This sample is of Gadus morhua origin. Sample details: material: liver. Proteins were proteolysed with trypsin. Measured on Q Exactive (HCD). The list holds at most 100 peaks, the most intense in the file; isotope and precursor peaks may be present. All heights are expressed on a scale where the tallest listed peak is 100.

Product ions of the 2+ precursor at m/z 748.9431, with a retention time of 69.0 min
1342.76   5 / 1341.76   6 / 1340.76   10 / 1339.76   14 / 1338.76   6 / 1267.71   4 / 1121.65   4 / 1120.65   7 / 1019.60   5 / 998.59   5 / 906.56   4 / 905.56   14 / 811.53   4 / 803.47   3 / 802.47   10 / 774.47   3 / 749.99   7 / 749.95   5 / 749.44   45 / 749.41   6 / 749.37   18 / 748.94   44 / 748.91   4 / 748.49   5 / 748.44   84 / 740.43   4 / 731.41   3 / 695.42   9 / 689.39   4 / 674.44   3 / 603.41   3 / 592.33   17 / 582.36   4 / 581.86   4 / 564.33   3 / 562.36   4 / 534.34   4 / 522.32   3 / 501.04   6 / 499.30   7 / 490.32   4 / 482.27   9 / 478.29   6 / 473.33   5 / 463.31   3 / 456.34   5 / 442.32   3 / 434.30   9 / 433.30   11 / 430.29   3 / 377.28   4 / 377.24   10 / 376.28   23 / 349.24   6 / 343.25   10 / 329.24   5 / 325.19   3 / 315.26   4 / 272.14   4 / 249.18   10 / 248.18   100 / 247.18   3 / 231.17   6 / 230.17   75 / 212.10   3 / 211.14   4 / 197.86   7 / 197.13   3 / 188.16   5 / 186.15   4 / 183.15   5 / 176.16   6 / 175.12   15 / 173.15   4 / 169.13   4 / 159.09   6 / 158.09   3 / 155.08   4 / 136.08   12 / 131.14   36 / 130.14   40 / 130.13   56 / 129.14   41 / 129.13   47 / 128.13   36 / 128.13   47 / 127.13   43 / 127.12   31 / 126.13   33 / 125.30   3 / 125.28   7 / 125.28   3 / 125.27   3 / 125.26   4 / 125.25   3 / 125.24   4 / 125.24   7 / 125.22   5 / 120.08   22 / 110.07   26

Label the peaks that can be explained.
mz,ion
175.12,y1 +R
499.30,y4 +PLN
695.42,y6 +PV
905.56,y8 +PL
1019.60,y9 +N
1120.65,y10 +T
377.24,b1 +[+229.1629]-F
478.29,b2 +T
592.33,b3 +N
689.39,b4 +P
802.47,b5 +L
998.59,b7 +PV
158.09,y1-NH3
272.14,y2-NH3
482.27,y4-NH3
349.24,a1
564.33,a3
774.47,a5
740.43,parent-NH3^2
748.94,parent^2
325.19,int NPL
120.08,imm F
230.17,cleaved tag
126.13,tag reporter
127.12,tag reporter
127.13,tag reporter
128.13,tag reporter
128.13,tag reporter
129.13,tag reporter
129.14,tag reporter
130.13,tag reporter
130.14,tag reporter
131.14,tag reporter
231.17,cleaved tag iso1
749.44,parent^2 iso1
749.95,parent^2 iso2
803.47,b5 iso1
906.56,y8 iso1
1121.65,y10 iso1

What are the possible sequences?
[+229.1629]-FTNPLPVPLNR
Match confidence: 99%

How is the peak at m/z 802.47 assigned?
What appears at m/z 802.47 is b5, namely the first 5 residues (FTNPL), charge 1+.

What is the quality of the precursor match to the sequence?
Referenced to the computed m/z of 748.9430, the error is +0.2 ppm.

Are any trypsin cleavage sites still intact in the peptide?
The peptide contains none.

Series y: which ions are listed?
y1, y4, y6, y8, y9 and y10.